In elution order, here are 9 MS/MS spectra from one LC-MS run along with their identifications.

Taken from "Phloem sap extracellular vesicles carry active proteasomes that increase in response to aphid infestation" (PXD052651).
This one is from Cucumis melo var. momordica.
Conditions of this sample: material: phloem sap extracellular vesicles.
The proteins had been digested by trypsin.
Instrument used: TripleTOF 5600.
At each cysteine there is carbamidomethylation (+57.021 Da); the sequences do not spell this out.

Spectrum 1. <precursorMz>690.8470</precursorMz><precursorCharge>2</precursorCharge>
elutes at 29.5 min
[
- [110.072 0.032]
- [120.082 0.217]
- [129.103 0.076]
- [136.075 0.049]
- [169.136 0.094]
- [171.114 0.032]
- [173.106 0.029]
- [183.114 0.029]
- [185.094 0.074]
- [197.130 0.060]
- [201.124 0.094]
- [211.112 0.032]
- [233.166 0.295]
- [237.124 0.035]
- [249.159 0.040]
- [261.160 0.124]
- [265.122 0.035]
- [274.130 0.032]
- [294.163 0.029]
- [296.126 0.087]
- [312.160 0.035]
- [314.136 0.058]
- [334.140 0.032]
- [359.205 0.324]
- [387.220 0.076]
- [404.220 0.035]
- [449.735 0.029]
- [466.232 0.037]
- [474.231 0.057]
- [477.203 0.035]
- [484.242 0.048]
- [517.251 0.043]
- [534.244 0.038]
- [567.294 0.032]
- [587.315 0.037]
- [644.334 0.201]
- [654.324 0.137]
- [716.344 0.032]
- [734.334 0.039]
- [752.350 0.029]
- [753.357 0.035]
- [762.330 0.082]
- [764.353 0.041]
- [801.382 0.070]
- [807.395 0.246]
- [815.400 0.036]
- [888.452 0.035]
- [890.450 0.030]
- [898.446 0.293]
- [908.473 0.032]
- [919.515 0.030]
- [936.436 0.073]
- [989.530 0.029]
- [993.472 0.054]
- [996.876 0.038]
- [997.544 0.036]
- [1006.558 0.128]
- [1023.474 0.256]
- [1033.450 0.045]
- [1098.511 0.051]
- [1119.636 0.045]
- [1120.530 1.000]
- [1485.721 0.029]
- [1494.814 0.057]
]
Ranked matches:
1. FLPSEYGIDPSR | 0.99
Modified residues: none
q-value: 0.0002
Organism: Cucumis melo
Measured neutral mass: 1379.679 Da
What each peak is: {"120.082": "Imm-F", "136.075": "Imm-Y", "171.114": "int. GI", "185.094": "int. PS", "233.166": "a2", "261.160": "b2", "296.126": "int. PSE-H2O", "314.136": "int. PSE", "359.205": "y3", "474.231": "y4", "587.315": "y5", "644.334": "y6", "807.395": "y7", "936.436": "y8", "1023.474": "y9", "1120.530": "y10"}

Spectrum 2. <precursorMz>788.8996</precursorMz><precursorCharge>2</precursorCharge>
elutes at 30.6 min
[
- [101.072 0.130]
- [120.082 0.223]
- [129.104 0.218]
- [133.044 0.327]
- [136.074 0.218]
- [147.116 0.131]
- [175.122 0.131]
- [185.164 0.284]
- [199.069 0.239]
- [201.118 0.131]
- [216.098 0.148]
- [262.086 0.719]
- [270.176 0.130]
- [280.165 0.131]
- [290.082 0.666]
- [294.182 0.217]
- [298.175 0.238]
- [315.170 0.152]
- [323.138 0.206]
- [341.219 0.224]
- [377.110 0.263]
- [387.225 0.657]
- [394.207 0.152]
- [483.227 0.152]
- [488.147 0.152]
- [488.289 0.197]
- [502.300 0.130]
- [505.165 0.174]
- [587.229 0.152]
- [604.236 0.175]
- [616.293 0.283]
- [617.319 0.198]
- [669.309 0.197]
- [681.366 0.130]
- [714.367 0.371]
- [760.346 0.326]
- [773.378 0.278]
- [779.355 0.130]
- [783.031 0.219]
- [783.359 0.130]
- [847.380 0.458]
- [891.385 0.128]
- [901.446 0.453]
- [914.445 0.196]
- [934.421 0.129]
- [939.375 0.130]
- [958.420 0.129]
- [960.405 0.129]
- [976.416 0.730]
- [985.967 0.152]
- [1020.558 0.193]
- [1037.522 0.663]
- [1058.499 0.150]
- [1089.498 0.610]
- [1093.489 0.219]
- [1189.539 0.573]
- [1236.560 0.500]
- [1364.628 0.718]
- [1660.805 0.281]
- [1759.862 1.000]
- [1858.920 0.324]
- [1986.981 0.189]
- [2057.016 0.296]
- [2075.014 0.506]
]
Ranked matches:
1. VLGAFLESGSPEENK | 0.99
Modified residues: none
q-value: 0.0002
Organism: Cucumis melo
Measured neutral mass: 1575.785 Da
What each peak is: {"120.082": "Imm-F", "185.164": "a2", "341.219": "b4", "488.289": "b5", "616.293": "y5", "760.346": "y7", "847.380": "y8", "958.420": "y9-H2O", "976.416": "y9", "1089.498": "y10", "1236.560": "y11", "1364.628": "y13"}

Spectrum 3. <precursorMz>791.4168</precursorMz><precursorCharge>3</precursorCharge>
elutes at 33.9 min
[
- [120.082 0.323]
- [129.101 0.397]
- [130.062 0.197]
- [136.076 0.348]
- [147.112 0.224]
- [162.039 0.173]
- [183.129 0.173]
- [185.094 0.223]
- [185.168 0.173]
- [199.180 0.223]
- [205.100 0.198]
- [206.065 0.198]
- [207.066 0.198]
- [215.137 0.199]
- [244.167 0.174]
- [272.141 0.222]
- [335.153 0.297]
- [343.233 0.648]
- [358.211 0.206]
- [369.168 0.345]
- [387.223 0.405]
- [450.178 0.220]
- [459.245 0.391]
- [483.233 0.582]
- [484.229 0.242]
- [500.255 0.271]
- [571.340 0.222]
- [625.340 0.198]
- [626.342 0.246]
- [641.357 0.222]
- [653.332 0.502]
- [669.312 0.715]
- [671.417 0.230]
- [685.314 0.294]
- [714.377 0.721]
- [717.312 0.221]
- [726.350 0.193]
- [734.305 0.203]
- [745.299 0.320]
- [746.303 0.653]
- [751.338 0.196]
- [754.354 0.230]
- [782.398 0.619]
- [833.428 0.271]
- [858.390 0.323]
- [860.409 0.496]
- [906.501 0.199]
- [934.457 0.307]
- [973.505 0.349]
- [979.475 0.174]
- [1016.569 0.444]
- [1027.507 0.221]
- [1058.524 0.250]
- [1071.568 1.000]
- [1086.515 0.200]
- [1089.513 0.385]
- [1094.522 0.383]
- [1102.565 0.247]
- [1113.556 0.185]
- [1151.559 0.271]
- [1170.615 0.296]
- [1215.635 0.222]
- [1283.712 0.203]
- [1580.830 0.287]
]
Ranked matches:
1. MTSEIGDKVQIVGDDLLVTNPK | 0.90
Modified residues: none
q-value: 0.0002
Measured neutral mass: 2371.229 Da
What each peak is: {"129.101": "y1-H2O", "147.112": "y1", "205.100": "a2", "244.167": "y2", "358.211": "y3", "671.417": "y6", "734.305": "b7", "1071.568": "y10", "1089.513": "b10", "1113.556": "b21++", "1170.615": "y11", "1283.712": "y12"}

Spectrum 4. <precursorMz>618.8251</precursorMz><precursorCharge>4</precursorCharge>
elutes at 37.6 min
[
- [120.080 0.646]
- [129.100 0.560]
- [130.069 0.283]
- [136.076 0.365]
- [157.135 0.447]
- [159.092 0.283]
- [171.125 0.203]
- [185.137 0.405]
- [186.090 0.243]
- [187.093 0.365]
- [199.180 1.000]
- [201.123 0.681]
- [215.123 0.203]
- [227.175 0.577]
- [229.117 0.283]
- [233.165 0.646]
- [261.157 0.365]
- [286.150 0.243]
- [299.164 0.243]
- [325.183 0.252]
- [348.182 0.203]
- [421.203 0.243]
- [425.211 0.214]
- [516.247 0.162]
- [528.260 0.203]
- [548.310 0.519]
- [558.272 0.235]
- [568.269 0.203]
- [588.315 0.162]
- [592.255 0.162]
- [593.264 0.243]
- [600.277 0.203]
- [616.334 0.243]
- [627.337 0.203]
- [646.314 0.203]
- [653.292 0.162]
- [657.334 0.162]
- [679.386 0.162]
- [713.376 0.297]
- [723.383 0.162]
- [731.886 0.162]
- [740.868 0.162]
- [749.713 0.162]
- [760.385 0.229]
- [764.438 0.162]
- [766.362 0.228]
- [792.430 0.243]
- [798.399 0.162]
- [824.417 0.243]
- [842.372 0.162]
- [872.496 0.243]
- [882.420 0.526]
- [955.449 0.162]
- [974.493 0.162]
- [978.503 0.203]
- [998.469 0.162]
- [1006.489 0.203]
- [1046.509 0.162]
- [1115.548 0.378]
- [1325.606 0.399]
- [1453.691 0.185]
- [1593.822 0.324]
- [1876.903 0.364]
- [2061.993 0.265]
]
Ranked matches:
1. LILANALYFKGEWEEKFDASK | 0.90
Modified residues: none
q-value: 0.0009
Organism: Cucumis melo
Measured neutral mass: 2471.271 Da
What each peak is: {"120.080": "Imm-F", "136.076": "Imm-Y", "159.092": "Imm-W", "199.180": "a2", "227.175": "b2", "723.383": "b18+++", "824.417": "y7", "882.420": "y14++", "974.493": "y16++", "1325.606": "y11", "1453.691": "y12", "1876.903": "y15", "2061.993": "y17"}

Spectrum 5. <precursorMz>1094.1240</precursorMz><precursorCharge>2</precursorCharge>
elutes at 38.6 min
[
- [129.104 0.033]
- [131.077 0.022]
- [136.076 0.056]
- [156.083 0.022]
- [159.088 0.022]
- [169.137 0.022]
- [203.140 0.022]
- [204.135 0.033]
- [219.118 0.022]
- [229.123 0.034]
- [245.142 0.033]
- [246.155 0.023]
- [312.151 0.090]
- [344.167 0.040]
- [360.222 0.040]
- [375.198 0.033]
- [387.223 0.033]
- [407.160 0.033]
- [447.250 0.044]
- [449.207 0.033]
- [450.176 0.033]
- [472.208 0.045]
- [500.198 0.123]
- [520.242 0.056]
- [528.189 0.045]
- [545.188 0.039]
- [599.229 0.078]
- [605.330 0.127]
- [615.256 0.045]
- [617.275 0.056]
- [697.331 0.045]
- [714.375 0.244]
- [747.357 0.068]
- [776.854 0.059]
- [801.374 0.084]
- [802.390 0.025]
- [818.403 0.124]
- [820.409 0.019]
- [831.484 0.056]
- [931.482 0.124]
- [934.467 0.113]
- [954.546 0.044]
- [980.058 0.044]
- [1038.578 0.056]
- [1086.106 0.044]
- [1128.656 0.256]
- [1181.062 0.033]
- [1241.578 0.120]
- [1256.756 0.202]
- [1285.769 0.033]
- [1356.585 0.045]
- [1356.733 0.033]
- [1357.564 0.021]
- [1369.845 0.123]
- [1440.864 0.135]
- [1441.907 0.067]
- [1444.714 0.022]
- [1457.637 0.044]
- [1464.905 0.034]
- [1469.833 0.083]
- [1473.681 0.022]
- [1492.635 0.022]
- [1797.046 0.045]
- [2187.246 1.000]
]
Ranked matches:
1. DLYGAVQAIKPTVLIGTSGVGK | 0.99
Modified residues: none
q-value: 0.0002
Organism: Cucumis melo
Measured neutral mass: 2186.233 Da
What each peak is: {"136.076": "Imm-Y", "204.135": "y2", "360.222": "y4", "447.250": "y5", "449.207": "b4", "520.242": "b5", "605.330": "y7", "747.357": "b7", "801.374": "b8-NH3", "818.403": "b8", "831.484": "y9", "931.482": "b9", "980.058": "y20++", "1128.656": "y12", "1256.756": "y13", "1356.733": "b13", "1369.845": "y14", "1440.864": "y15", "1469.833": "b14"}

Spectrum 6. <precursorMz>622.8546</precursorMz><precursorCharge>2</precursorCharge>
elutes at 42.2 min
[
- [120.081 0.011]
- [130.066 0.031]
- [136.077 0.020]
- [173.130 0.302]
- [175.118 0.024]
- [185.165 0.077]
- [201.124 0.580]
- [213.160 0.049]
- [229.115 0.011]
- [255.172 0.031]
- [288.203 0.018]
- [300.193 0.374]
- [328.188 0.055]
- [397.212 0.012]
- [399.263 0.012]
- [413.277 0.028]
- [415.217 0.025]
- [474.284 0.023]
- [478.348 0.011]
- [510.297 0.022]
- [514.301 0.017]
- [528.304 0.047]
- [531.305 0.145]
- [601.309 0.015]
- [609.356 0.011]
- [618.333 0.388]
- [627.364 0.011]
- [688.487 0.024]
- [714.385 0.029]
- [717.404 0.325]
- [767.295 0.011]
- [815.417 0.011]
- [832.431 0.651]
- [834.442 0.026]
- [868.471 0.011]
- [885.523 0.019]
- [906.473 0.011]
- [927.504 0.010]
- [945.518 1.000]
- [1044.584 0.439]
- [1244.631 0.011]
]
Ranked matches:
1. SLVLDVSGWLR | 0.99
Modified residues: none
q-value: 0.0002
Organism: Cucumis melo
Measured neutral mass: 1243.695 Da
What each peak is: {"173.130": "a2", "175.118": "y1", "185.165": "int. LV-CO", "201.124": "b2", "213.160": "int. LV", "288.203": "y2", "300.193": "b3", "328.188": "int. VLD", "413.277": "b4", "415.217": "int. LDVS", "474.284": "y3", "510.297": "b5-H2O", "528.304": "b5", "531.305": "y4", "601.309": "y5-NH3", "609.356": "b6-H2O", "618.333": "y5", "627.364": "b6", "717.404": "y6", "815.417": "y7-NH3", "832.431": "y7", "927.504": "y8-H2O", "945.518": "y8", "1044.584": "y9"}

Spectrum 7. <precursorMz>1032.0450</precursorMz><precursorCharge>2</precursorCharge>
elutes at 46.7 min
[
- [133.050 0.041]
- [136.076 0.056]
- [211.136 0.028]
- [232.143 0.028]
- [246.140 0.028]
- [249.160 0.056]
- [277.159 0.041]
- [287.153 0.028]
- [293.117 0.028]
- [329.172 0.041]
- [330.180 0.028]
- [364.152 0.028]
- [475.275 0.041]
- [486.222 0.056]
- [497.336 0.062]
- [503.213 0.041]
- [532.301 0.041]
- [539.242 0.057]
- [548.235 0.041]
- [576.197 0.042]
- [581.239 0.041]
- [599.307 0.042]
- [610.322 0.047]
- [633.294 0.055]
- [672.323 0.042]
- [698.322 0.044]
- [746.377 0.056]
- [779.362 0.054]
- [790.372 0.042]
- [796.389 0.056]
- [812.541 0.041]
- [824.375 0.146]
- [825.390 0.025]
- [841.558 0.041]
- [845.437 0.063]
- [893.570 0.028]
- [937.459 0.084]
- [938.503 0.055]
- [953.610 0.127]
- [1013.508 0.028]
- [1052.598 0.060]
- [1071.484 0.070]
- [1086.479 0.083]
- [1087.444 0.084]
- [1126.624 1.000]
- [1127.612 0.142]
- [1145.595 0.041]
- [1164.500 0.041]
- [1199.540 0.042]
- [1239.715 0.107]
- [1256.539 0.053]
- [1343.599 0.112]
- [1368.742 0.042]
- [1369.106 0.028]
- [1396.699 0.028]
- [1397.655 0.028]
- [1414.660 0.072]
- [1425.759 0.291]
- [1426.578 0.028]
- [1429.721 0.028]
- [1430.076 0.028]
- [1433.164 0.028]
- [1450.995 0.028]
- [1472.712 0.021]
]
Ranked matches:
1. LYFDVGEIPALVITGQDGR | 0.99
Modified residues: none
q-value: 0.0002
Measured neutral mass: 2062.075 Da
What each peak is: {"136.076": "Imm-Y", "232.143": "y2", "249.160": "a2", "277.159": "b2", "539.242": "b4", "633.294": "y6", "746.377": "y7", "796.389": "a7", "824.375": "b7", "845.437": "y8", "937.459": "b8", "1126.624": "y11", "1239.715": "y12", "1368.742": "y13", "1425.759": "y14"}

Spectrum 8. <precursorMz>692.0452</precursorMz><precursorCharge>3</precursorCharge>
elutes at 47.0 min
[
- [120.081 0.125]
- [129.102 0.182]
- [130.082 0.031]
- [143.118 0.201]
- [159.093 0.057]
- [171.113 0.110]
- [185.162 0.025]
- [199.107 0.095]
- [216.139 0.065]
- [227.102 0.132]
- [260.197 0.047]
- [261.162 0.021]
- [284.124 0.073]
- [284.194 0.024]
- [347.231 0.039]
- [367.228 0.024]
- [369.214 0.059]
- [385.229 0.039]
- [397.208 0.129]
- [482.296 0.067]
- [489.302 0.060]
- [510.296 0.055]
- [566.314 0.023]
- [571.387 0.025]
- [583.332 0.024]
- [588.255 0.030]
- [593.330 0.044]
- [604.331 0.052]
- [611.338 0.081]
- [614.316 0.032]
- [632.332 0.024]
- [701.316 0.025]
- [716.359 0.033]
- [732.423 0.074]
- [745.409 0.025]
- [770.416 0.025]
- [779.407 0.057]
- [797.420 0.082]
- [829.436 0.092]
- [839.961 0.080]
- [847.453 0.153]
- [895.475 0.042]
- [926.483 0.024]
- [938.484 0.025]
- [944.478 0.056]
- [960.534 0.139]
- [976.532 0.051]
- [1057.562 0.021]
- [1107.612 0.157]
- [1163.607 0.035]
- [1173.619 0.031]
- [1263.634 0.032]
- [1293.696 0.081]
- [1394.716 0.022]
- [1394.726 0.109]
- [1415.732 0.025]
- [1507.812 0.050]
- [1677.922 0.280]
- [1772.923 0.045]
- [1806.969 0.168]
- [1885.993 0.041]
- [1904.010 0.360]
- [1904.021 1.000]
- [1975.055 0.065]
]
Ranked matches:
1. VAPEGLLTWFLDKDAASKL | 0.99
Modified residues: none
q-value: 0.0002
Organism: Cucumis melo
Measured neutral mass: 2073.114 Da
What each peak is: {"120.081": "Imm-F", "143.118": "a2", "159.093": "Imm-W", "171.113": "b2", "199.107": "int. PE-CO", "227.102": "int. PE", "260.197": "y2", "261.162": "int. FL", "284.124": "int. PEG", "284.194": "int. GLL", "347.231": "y3", "369.214": "a4", "397.208": "b4", "489.302": "y5", "510.296": "int. PEGLL", "604.331": "y6", "611.338": "int. PEGLLT", "732.423": "y7", "745.409": "y13-H2O++", "829.436": "y8-H2O", "847.453": "y8", "895.475": "y16-NH3++", "960.534": "y9", "1107.612": "y10", "1293.696": "y11", "1394.726": "y12", "1507.812": "y13", "1677.922": "y15", "1806.969": "y16", "1885.993": "y17-H2O", "1904.021": "y17", "1975.055": "y18"}

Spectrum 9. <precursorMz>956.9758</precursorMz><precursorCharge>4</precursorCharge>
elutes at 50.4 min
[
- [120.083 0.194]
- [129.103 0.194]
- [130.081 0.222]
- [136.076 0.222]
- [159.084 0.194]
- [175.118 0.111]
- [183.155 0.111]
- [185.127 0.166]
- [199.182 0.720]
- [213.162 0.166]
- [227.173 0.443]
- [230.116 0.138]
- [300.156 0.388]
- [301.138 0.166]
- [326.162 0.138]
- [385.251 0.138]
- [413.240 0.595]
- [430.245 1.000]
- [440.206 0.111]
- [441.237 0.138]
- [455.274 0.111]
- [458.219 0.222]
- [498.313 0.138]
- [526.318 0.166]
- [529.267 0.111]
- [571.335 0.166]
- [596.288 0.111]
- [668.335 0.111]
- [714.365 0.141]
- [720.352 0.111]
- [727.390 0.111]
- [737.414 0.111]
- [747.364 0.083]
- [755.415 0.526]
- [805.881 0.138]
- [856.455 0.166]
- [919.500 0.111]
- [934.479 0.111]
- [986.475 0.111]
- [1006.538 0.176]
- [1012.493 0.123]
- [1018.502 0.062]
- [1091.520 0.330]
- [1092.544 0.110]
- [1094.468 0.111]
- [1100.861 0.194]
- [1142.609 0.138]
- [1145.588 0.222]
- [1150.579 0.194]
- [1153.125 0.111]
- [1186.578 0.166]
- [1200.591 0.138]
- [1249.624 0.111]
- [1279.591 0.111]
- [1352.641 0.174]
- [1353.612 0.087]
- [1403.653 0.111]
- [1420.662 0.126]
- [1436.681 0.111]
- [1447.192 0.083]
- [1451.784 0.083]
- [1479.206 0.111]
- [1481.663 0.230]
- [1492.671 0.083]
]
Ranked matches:
1. LLADIASAIDEEDVAKFTDVVKEFDSM[Oxidation]TPLDPWK | 0.90
Modified residues: oxidation on M27
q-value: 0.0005
Organism: Cucumis melo
Measured neutral mass: 3823.874 Da
What each peak is: {"120.083": "Imm-F", "129.103": "y1-H2O", "199.182": "a2", "227.173": "b2", "230.116": "int. ASA", "300.156": "int. LAD", "413.240": "b4", "430.245": "y3", "526.318": "b5", "737.414": "b8-H2O", "755.415": "b8", "856.455": "y7", "986.475": "y25+++", "1012.493": "y17++", "1352.641": "y11", "1447.192": "y25-CH4SO++", "1479.206": "y25++", "1481.663": "y12"}